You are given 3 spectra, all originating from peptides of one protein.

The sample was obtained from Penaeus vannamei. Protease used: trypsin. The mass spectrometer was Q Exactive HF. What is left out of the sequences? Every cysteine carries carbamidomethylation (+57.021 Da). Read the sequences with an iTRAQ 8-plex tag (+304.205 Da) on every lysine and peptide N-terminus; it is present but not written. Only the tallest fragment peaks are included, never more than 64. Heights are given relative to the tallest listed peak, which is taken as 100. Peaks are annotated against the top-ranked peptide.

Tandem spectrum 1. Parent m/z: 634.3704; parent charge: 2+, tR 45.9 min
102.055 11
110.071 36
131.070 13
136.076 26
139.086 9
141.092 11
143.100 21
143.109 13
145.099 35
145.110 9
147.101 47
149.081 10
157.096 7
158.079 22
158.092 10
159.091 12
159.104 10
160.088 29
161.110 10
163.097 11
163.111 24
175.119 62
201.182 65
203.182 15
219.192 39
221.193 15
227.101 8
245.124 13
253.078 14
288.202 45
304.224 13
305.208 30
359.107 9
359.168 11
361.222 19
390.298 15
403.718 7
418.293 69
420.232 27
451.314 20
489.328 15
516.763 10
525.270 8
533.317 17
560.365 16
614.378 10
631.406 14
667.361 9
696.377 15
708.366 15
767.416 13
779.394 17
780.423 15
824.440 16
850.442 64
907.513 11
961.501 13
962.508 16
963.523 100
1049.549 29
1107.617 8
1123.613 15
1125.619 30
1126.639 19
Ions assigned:
175.12 y1
361.22 y3
708.37 y6
779.39 y7
850.44 y8
418.29 b1
489.33 b2
560.37 b3
631.41 b4
907.51 b6
158.09 y1-NH3
245.12 y2-NH3
390.30 a1
102.06 imm(E)
Sequence: LAAAFEVSR (almost certain, 99%)

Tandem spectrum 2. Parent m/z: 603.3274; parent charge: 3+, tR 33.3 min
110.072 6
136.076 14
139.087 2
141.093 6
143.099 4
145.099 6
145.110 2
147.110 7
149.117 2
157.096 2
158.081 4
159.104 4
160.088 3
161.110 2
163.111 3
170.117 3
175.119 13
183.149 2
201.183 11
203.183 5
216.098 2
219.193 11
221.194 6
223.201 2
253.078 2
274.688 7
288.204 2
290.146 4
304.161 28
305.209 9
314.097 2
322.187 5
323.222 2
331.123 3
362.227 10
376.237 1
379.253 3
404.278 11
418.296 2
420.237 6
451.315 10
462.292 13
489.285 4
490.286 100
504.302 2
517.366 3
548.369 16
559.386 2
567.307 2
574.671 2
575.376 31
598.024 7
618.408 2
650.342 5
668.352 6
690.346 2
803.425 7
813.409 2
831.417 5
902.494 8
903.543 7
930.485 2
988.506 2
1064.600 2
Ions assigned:
451.32 y1
548.37 y2
274.69 y2^2
489.29 y6^2
420.24 b1
567.31 b2
668.35 b3
831.42 b4
930.49 b5
650.34 b3-H2O
813.41 b4-H2O
803.43 a4
902.49 a5
136.08 imm(Y)
Sequence: DFTYVSQDPK (almost certain, 99%)

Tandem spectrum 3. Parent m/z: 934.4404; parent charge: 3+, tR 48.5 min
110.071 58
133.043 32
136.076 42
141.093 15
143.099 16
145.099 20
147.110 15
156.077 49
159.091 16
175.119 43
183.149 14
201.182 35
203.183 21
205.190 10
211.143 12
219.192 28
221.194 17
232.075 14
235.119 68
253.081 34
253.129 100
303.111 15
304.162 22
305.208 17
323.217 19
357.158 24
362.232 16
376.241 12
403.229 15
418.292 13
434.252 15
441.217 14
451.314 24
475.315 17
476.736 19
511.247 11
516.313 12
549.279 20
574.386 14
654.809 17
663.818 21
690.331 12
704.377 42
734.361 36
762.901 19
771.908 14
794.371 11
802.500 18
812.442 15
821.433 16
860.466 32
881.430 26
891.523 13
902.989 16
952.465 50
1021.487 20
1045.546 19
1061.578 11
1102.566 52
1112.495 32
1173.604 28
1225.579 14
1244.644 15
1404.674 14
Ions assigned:
175.12 y1
304.16 y2
403.23 y3
516.31 y4
704.38 y6
860.47 y8
1045.55 y10
1102.57 y11
1173.60 y12
1244.64 y13
1404.67 y14
434.25 b1
549.28 b2
734.36 b4
881.43 b5
952.47 b6
1112.50 b7
1225.58 b8
303.11 int(ACA)
133.04 imm(C(cam))
Sequence: EDGQFACITACAAGGQGVGMLVER (highly likely, 90%)

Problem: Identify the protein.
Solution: Trifunctional enzyme subunit beta, mitochondrial (C7M84_022086, A0A423U7W2).

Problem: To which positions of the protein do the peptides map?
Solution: LAAAFEVSR (224-232), DFTYVSQDPK (334-343), EDGQFACITACAAGGQGVGMLVER (443-466).

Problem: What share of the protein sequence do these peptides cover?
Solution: Out of 472 residues, 43; that is 9%.